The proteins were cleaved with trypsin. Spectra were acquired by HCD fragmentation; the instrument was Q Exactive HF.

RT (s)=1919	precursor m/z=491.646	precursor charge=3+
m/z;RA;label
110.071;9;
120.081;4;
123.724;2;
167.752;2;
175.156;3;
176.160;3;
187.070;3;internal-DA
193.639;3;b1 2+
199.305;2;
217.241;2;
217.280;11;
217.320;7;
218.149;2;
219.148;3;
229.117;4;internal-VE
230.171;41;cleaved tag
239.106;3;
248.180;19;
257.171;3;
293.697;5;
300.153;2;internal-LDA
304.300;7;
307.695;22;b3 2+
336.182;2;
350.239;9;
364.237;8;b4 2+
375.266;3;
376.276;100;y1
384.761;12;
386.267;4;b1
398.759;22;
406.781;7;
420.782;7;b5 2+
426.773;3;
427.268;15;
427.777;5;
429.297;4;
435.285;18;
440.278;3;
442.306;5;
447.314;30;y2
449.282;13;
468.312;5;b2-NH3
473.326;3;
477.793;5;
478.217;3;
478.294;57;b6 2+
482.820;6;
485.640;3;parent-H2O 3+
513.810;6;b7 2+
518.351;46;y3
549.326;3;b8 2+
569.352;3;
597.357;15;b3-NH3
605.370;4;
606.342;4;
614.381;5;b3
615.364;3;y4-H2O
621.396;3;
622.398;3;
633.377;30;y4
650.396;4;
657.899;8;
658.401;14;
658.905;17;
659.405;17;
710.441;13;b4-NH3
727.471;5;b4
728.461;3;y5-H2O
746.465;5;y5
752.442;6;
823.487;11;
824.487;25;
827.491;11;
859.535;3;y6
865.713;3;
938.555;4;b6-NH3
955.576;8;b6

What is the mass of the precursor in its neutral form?
1471.916 Da, obtained as 3 × (m/z − 1.00728).

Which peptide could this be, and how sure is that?
[TMT6plex]-RVELLDAAK[TMT6plex] (prob. 99%)

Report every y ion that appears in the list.
y1, y2, y3, y4, y5 and y6.